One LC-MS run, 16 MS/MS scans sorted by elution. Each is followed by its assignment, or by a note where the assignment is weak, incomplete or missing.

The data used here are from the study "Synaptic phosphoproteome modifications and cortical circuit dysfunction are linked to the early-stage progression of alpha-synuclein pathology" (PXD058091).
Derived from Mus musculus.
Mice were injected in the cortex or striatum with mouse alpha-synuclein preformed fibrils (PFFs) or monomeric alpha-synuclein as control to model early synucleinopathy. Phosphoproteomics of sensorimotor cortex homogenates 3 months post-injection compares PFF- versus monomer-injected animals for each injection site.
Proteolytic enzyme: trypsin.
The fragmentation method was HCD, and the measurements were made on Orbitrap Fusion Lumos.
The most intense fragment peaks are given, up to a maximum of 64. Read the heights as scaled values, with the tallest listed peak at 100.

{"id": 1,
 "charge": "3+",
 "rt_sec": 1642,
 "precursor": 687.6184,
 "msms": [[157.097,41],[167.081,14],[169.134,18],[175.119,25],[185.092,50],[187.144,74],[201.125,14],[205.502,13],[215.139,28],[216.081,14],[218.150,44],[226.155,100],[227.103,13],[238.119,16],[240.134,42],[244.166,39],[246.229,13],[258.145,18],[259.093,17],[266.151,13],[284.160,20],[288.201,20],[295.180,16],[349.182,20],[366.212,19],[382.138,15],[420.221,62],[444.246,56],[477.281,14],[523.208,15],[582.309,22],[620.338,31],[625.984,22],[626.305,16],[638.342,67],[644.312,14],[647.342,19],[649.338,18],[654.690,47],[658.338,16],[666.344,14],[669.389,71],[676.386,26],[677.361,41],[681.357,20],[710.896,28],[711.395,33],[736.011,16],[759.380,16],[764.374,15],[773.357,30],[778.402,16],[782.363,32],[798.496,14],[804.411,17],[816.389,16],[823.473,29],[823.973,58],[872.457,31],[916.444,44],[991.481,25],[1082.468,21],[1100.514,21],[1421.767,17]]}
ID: TLS(ph)PAKS(ph)PS(ph)SSTGSIASSR 0.25; else TLS(ph)PAKS(ph)PSS(ph)STGSIASSR 0.20; else TLS(ph)PAKS(ph)PSSS(ph)TGSIASSR 0.20; else TLS(ph)PAKSPS(ph)SS(ph)TGSIASSR 0.05; else none of these 0.30
Positional isomers that this scan does not fully resolve.
Neutral mass: 2059.833 Da
Peak identities for the first candidate: y1+ = 175.119 | y3+ = 349.182 | y4+ = 420.221 | y6+ = 620.338 | y7+ = 677.361 | y8+ = 778.402 | b2+ = 215.139 | b3+ = 382.138 | b3-H3PO4+ = 284.160 | a2+ = 187.144

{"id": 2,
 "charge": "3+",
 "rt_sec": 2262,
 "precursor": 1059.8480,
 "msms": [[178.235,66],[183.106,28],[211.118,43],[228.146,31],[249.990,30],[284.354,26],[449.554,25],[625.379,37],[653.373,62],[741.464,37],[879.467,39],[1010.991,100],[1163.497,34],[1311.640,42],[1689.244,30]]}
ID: ARPSQLPEQS(ph)SSAQQN(deam)GSVSDISPVQAAKK isolated at M+1 0.40; else ARPSQLPEQSSSAQQNGSVSDIS(ph)PVQAAKK isolated at M+2 0.05; else none of these 0.55
Neutral mass: 3176.522 Da (M+1 peak)
Peak identities for the first candidate: y7+ = 741.464 | b2+ = 228.146 | b6+ = 653.373 | b8+ = 879.467 | b2-NH3+ = 211.118 | a6+ = 625.379

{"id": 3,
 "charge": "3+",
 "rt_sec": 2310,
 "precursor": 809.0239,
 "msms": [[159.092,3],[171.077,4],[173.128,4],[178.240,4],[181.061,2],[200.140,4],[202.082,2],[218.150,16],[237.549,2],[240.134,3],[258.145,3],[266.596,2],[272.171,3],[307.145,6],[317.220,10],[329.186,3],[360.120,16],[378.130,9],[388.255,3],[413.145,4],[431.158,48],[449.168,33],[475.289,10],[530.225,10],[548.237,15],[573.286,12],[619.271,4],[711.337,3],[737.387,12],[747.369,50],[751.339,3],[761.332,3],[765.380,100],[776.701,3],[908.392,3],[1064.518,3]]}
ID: no peptide assigned
Neutral mass: 2424.050 Da

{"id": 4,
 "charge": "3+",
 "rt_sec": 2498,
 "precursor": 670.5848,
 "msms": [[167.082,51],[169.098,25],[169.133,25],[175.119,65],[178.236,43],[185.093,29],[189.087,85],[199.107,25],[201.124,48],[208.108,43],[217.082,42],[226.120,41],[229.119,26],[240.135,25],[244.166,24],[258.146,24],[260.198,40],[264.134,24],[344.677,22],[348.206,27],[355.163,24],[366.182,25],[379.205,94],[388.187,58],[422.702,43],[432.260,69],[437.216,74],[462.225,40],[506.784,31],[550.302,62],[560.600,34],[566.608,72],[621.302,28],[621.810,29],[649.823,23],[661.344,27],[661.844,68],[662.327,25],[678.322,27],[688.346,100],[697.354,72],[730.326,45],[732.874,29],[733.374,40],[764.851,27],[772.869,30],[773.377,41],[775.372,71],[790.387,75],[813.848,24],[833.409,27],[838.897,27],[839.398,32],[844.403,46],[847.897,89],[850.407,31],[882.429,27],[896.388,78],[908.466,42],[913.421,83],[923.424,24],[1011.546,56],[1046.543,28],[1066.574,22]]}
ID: LDHALS(ph)S(ph)PSS(ph)PC(cam)EEIK 0.50; else LDHALSS(ph)PS(ph)S(ph)PC(cam)EEIK 0.15; else LDHALS(ph)S(ph)PS(ph)SPC(cam)EEIK 0.05; else none of these 0.30
Positional isomers that this scan does not fully resolve.
Neutral mass: 2008.733 Da
Peak identities for the first candidate: y2+ = 260.198 | y5+ = 678.322 | y6+ = 775.372 | y6++ = 388.187 | b2+ = 229.119 | b3+ = 366.182 | b4+ = 437.216 | b5+ = 550.302 | y7-H3PO4+ = 844.403 | y7-H3PO4++ = 422.702 | a2+ = 201.124

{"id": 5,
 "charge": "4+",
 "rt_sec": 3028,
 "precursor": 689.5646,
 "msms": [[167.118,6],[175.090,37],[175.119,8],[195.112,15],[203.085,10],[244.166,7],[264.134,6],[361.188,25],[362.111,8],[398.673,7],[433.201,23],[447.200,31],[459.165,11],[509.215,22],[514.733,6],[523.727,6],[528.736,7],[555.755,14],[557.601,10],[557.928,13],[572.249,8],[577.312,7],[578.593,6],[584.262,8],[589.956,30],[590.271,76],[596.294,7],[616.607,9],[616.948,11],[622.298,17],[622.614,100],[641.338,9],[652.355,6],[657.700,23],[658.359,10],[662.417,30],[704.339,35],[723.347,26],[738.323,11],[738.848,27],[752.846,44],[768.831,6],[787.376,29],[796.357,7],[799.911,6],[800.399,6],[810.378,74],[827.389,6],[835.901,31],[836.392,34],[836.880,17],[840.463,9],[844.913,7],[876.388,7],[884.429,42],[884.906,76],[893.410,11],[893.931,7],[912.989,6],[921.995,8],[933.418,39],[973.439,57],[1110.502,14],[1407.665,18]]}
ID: TLDWRAM(ox)PPPS(ph)PSLHYSTLSC(cam)SR 0.98
Formula: C116H180N33O39PS2; Error: -0.1 ppm; Backbone bonds with an ion: 9 of 22; Protein's organism: Mus musculus; Neutral mass: 2754.229 Da
Peak identities: y1+ = 175.119 | y4+ = 509.215 | y5+ = 622.298 | y6+ = 723.347 | y7+ = 810.378 | y8+ = 973.439 | y9+ = 1110.502 | y9++ = 555.755 | y12+ = 1407.665 | y12++ = 704.339 | y16++ = 933.418 | y16+++ = 622.614 | y3-NH3++ = 203.085 | y13-H3PO4++ = 738.848 | y14-H3PO4++ = 787.376 | y15-H3PO4++ = 835.901 | y16-H3PO4++ = 884.429 | PP-CO internal = 167.118 | PP internal = 195.112 | PPS(ph) internal = 362.111 | PPPS(ph) internal = 459.165

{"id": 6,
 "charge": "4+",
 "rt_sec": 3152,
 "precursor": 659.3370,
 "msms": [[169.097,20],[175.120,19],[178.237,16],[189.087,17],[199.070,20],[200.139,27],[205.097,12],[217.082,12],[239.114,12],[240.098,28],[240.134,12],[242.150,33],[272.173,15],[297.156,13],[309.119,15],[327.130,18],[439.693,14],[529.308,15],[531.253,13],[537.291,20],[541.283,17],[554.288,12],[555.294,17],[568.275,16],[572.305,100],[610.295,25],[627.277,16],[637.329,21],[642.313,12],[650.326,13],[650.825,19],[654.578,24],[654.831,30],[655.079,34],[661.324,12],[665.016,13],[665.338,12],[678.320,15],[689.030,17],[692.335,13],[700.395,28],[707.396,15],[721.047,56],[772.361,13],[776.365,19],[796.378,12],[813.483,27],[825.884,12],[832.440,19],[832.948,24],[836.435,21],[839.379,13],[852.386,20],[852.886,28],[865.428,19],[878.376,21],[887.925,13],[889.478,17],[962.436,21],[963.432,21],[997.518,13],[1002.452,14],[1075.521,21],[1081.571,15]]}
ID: QQSEPASELGHSLNENVLKPAQEK isolated at M+1 0.35; else QQSEPASELGHSLN(deam)ENVLKPAQEK 0.25; else QQSEPASELGHSLNEN(deam)VLKPAQEK 0.20; else none of these 0.20
Protein's organism: Mus musculus; Neutral mass: 2633.319 Da (M+1 peak)
Peak identities for the first candidate: y5+ = 572.305 | y6+ = 700.395 | y7+ = 813.483 | y15++ = 832.440 | y15+++ = 555.294 | y18+++ = 665.016 | y20+++ = 721.047 | y5-H2O+ = 554.288 | b2-H2O+ = 239.114 | b2-NH3+ = 240.098 | b3-NH3+ = 327.130 | b16-H2O++ = 852.386 | b16-NH3++ = 852.886 | precursor-H2O++++ = 654.578 | precursor-NH3++++ = 654.831 | PAQ internal = 297.156 | precursor-NH3++++ M+1 = 655.079 | y15++ M+1 = 832.948

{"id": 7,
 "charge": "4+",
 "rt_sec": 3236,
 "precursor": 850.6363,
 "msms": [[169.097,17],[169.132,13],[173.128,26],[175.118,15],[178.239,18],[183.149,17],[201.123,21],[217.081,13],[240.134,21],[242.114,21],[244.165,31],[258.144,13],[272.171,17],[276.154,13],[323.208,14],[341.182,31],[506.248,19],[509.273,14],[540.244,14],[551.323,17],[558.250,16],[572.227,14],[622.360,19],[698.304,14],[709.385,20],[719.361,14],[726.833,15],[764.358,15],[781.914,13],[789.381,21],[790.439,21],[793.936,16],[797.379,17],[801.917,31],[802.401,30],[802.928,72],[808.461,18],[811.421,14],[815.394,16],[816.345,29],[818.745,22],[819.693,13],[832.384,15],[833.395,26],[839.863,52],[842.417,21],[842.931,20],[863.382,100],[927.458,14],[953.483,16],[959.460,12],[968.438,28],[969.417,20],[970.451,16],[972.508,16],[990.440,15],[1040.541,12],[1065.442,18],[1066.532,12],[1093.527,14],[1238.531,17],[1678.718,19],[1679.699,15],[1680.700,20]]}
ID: TVGT(ph)PIASVPGSTNTGTVPGSEKDSDPMETEEK isolated at M+1 0.40; else T(ph)VGTPIASVPGSTNTGTVPGSEKDSDPMETEEK isolated at M+1 0.30; else TVGTPIASVPGS(ph)TNTGTVPGSEKDSDPMETEEK isolated at M+1 0.05; else none of these 0.25
Positional isomers that this scan does not fully resolve.
Neutral mass: 3398.516 Da (M+1 peak)
Peak identities for the first candidate: y2+ = 276.154 | y4+ = 506.248 | y7+ = 863.382 | y9+ = 1065.442 | y15+ = 1678.718 | y15++ = 839.863 | y18++ = 968.438 | b2+ = 201.123 | b3+ = 258.144 | y24-NH3++ = 1238.531 | b3-H2O+ = 240.134 | b4-H3PO4+ = 341.182 | b6-H3PO4+ = 551.323 | b7-H3PO4+ = 622.360 | b8-H3PO4+ = 709.385 | b9-H3PO4+ = 808.461 | a2+ = 173.128 | PGS internal = 242.114 | PGSTNT internal = 558.250

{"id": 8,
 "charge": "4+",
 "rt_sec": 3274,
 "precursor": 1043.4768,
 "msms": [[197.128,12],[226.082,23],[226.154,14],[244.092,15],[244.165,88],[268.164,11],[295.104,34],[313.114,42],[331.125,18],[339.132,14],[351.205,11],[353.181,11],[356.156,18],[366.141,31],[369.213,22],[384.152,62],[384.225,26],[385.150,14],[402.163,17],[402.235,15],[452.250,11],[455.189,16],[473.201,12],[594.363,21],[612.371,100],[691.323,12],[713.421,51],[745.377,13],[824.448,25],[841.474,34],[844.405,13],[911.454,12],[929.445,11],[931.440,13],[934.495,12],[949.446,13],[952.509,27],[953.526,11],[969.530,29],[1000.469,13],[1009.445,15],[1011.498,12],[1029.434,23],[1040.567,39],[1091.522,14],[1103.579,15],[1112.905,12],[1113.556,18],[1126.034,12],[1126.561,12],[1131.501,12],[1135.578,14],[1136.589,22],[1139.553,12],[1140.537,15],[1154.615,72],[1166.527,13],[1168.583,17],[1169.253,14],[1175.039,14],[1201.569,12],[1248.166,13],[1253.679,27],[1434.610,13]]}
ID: ENSAAPS(ph)PGRPQSAS(ph)PAKEEQKS(ph)ETLVNAQQTPLGTPK 0.35; else ENSAAPS(ph)PGRPQSAS(ph)PAKEEQKSET(ph)LVNAQQTPLGTPK 0.15; else ENSAAPS(ph)PGRPQS(ph)AS(ph)PAKEEQKSETLVNAQQTPLGTPK 0.10; else ENSAAPS(ph)PGRPQS(ph)ASPAKEEQKS(ph)ETLVNAQQTPLGTPK 0.10; else none of these 0.30
Positional isomers that this scan does not fully resolve.
Neutral mass: 4169.878 Da
Peak identities for the first candidate: y2+ = 244.165 | y4+ = 402.235 | y6+ = 612.371 | y7+ = 713.421 | y8+ = 841.474 | y9+ = 969.530 | y10+ = 1040.567 | y11+ = 1154.615 | y12+ = 1253.679 | y20++ = 1139.553 | b2+ = 244.092 | b3+ = 331.125 | b4+ = 402.163 | b5+ = 473.201 | y2-H2O+ = 226.154 | y4-H2O+ = 384.225 | y6-H2O+ = 594.363 | y8-NH3+ = 824.448 | y9-NH3+ = 952.509 | y11-H2O+ = 1136.589 | b2-H2O+ = 226.082 | b3-H2O+ = 313.114 | b4-H2O+ = 384.152 | b5-H2O+ = 455.189 | b10-H3PO4+ = 949.446 | PLG internal = 268.164 | TPLG internal = 369.213

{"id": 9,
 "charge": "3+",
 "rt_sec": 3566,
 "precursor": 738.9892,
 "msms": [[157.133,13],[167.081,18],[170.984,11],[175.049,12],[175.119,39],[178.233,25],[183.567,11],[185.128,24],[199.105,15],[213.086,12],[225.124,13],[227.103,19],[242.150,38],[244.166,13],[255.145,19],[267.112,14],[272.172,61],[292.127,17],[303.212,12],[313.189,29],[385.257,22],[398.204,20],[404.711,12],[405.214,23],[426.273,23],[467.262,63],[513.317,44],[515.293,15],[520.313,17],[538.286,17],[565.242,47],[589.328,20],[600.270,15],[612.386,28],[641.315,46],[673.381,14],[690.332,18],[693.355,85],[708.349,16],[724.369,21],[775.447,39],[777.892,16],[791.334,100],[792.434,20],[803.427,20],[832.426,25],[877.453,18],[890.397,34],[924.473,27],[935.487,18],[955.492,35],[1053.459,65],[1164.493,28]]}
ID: HVTS(ph)LTGEDSDGC(cam)YVQLPR isolated at M+1 0.30; else HVT(ph)SLTGEDSDGC(cam)YVQLPR isolated at M+1 0.25; else HVTSLT(ph)GEDSDGC(cam)YVQLPR isolated at M+1 0.20; else HVTSLTGEDS(ph)DGC(cam)YVQLPR isolated at M+1 0.10
Positional isomers that this scan does not fully resolve.
Protein's organism: Mus musculus; Neutral mass: 2213.946 Da (M+1 peak)
Peak identities for the first candidate: y1+ = 175.119 | y2+ = 272.172 | y3+ = 385.257 | y4+ = 513.317 | y5+ = 612.386 | y6+ = 775.447 | y7+ = 935.487 | y2-NH3+ = 255.145

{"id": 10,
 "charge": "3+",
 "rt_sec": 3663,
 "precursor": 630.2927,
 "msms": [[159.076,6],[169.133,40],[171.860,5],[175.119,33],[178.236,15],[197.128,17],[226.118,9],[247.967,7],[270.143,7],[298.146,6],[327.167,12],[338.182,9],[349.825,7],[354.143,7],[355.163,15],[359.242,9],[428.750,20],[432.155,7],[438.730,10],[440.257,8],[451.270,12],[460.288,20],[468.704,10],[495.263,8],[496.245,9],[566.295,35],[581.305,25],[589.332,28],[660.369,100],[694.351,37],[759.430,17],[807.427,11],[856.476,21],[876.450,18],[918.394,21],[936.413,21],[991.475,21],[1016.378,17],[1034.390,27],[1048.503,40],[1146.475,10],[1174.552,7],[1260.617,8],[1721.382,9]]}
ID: ESHLS(ph)NGLDPVAETAIR 0.85; else ES(ph)HLSNGLDPVAETAIR 0.05
Positional isomers that this scan does not fully resolve.
Formula: C76H126N23O31P; Error: -8.7 ppm; Backbone bonds with an ion: 8 of 16; Neutral mass: 1887.856 Da
Peak identities for the first candidate: y1+ = 175.119 | y3+ = 359.242 | y4+ = 460.288 | y5+ = 589.332 | y6+ = 660.369 | y7+ = 759.430 | y8++ = 428.750 | b3+ = 354.143 | b9-NH3+ = 1016.378 | SHL internal = 338.182

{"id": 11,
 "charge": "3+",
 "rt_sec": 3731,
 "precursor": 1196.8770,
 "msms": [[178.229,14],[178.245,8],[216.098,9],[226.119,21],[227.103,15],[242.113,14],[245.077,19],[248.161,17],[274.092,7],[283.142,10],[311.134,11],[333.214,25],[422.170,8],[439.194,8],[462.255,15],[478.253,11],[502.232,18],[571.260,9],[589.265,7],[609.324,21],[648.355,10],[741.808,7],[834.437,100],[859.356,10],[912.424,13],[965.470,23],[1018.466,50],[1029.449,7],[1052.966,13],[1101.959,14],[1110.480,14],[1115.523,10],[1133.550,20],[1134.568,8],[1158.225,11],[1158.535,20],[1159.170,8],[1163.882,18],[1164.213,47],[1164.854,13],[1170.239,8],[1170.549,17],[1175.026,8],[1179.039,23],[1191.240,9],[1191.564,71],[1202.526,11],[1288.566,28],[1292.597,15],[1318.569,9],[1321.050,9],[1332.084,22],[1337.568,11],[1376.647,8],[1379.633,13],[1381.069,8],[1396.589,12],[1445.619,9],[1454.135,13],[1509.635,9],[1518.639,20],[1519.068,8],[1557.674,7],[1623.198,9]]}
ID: DELSLEDSSRGES(ph)PVTADVSRGSPEC(cam)VGLTETK isolated at M+1 0.25; else DELSLEDSSRGESPVTADVSRGS(ph)PEC(cam)VGLTETK isolated at M+1 0.20; else DELS(ph)LEDSSRGESPVTADVSRGSPEC(cam)VGLTETK isolated at M+1 0.05; else none of these 0.50
Positional isomers that this scan does not fully resolve.
Neutral mass: 3587.609 Da (M+1 peak)
Peak identities for the first candidate: y2+ = 248.161 | y4+ = 478.253 | y6+ = 648.355 | y10+ = 1133.550 | b2+ = 245.077 | b12+ = 1318.569 | b23-H3PO4++ = 1179.039 | b25-H2O++ = 1332.084 | precursor-H3PO4+++ = 1163.882 | precursor-H3PO4+++ M+1 = 1164.213

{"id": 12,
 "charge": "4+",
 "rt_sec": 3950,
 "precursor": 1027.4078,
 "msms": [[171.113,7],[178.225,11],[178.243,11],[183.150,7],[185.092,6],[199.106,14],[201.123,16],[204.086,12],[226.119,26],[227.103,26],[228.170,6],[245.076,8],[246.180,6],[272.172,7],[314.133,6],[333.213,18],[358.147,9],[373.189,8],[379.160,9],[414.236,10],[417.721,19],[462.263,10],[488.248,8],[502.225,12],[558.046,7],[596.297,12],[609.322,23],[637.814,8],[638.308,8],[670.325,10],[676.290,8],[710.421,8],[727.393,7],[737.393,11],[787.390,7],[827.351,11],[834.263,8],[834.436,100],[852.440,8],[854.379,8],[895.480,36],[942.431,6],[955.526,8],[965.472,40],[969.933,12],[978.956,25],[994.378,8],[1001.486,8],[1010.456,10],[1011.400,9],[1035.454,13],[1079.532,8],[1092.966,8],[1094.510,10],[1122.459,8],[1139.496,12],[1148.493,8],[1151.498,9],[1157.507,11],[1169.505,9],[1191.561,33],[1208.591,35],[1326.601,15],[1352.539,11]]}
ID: DLKGPS(ph)SQEDESGGLEDS(ph)PDRGAC(cam)ST(ph)PEMPQFESVK 0.15; else DLKGPSS(ph)QEDESGGLEDS(ph)PDRGAC(cam)ST(ph)PEMPQFESVK 0.15; else DLKGPSSQEDES(ph)GGLEDS(ph)PDRGAC(cam)ST(ph)PEMPQFESVK 0.05; else DLKGPS(ph)SQEDESGGLEDS(ph)PDRGAC(cam)S(ph)TPEMPQFESVK 0.05; else none of these 0.60
Positional isomers that this scan does not fully resolve.
Neutral mass: 4105.602 Da
Peak identities for the first candidate: y2+ = 246.180 | y3+ = 333.213 | y4+ = 462.263 | y5+ = 609.322 | y6+ = 737.393 | y7+ = 834.436 | y7++ = 417.721 | y8+ = 965.472 | y9+ = 1094.510 | y10+ = 1191.561 | y10++ = 596.297 | b4+ = 414.236 | y2-H2O+ = 228.170 | y11-H3PO4++ = 637.814 | y19-H3PO4++ = 1092.966 | b4-NH3++ = 199.106 | a2+ = 201.123 | PQF internal = 373.189 | PQFE internal = 502.225

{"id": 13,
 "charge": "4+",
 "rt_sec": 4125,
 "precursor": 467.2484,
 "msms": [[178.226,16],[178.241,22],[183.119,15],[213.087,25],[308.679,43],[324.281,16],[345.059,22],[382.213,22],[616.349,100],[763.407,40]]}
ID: unassigned
Neutral mass: 1864.964 Da

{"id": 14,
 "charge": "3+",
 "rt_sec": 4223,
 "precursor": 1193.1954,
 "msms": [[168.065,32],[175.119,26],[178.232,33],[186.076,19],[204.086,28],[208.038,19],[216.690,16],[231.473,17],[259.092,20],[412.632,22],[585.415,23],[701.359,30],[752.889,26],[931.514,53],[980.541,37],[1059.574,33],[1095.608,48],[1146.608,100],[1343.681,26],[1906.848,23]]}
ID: VTKQNS(ph)LNDEC(cam)C(cam)QSDLEDNVSQGSSDALLLR isolated at M+2 0.20; else VTKQNSLNDEC(cam)C(cam)QS(ph)DLEDNVSQGSSDALLLR isolated at M+2 0.20; else VT(ph)KQNSLNDEC(cam)C(cam)QSDLEDNVSQGSSDALLLR isolated at M+2 0.15; else none of these 0.45
Positional isomers that this scan does not fully resolve.
Neutral mass: 3576.564 Da (M+2 peak)
Peak identities for the first candidate: y1+ = 175.119 | y5+ = 585.415 | y9+ = 931.514 | y10+ = 1059.574 | y11+ = 1146.608

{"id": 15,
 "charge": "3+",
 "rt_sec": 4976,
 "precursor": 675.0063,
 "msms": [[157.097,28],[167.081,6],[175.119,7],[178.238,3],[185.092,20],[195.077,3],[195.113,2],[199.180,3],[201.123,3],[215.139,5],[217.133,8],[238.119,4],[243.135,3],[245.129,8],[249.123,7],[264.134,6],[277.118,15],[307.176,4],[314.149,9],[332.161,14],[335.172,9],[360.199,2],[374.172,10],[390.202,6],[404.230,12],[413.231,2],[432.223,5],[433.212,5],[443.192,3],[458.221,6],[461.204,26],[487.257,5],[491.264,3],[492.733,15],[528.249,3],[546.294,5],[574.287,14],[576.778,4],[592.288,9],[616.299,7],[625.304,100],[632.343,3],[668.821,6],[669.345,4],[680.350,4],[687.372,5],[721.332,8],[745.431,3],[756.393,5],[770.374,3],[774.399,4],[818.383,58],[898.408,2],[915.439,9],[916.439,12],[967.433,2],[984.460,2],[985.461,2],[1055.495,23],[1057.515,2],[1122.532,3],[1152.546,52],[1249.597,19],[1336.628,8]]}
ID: SPFEIISPPAS(-h2o)PPEMTGQR 0.90
Formula: C90H139N23O28S; Error: +4.4 ppm; Backbone bonds with an ion: 15 of 18; Protein's organism: Mus musculus; Neutral mass: 2021.997 Da
Peak identities: y1+ = 175.119 | y3+ = 360.199 | y5+ = 592.288 | y6+ = 721.332 | y7+ = 818.383 | y8+ = 915.439 | y8++ = 458.221 | y9+ = 984.460 | y9++ = 492.733 | y10+ = 1055.495 | y10++ = 528.249 | y11+ = 1152.546 | y11++ = 576.778 | y12+ = 1249.597 | y12++ = 625.304 | y13+ = 1336.628 | y13++ = 668.821 | b2+ = 185.092 | b3+ = 332.161 | b4+ = 461.204 | b5+ = 574.287 | b6+ = 687.372 | b7+ = 774.399 | y8-NH3+ = 898.408 | y9-NH3+ = 967.433 | y12-H2O++ = 616.299 | b2-H2O+ = 167.081 | b3-H2O+ = 314.149 | b4-H2O+ = 443.192 | b7-H2O+ = 756.393 | a2+ = 157.097 | a4+ = 433.212 | a5+ = 546.294 | PP internal = 195.113 | IS internal = 201.123 | EI-CO internal = 215.139 | PF-CO internal = 217.133 | PAS(-h2o) internal = 238.119 | EI internal = 243.135 | PF internal = 245.129 | FE-CO internal = 249.123 | S(-h2o)PP internal = 264.134 | FE internal = 277.118 | PPAS(-h2o) internal = 335.172 | PFE internal = 374.172 | FEI internal = 390.202 | PPAS(-h2o)P internal = 432.223 | PFEI internal = 487.257 | y9+ M+1 = 985.461

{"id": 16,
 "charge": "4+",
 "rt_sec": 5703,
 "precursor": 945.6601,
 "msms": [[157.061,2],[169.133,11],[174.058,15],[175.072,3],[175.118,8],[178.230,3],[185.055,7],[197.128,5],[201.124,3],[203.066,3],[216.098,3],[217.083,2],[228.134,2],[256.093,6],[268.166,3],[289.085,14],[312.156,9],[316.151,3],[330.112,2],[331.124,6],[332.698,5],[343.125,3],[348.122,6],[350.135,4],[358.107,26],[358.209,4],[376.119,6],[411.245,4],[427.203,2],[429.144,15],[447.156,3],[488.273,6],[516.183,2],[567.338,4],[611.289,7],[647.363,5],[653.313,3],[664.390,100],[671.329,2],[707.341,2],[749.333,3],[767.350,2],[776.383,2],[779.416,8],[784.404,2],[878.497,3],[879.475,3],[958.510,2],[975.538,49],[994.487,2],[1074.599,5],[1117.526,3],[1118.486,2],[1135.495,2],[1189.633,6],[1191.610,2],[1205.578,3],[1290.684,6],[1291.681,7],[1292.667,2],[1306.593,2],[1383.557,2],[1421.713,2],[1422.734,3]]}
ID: DSAS(ph)QDINLNS(ph)PNKGVLS(ph)DFM(ox)TDVPVDPGVVHR 0.60; else DS(ph)ASQDINLNS(ph)PNKGVLS(ph)DFM(ox)TDVPVDPGVVHR 0.20; else none of these 0.20
Positional isomers that this scan does not fully resolve.
Neutral mass: 3778.611 Da
Peak identities for the first candidate: y1+ = 175.118 | y3+ = 411.245 | y5+ = 567.338 | y6+ = 664.390 | y6++ = 332.698 | y7+ = 779.416 | y9+ = 975.538 | y9++ = 488.273 | y10+ = 1074.599 | y11+ = 1189.633 | y12+ = 1290.684 | b2+ = 203.066 | y6-NH3+ = 647.363 | y9-NH3+ = 958.510 | b2-H2O+ = 185.055 | b3-H2O+ = 256.093 | b4-H3PO4+ = 343.125 | a2+ = 175.072 | VP-CO internal = 169.133 | VP internal = 197.128 | TD internal = 217.083 | IN internal = 228.134 | DVP internal = 312.156 | TDV internal = 316.151 | y12+ M+1 = 1291.681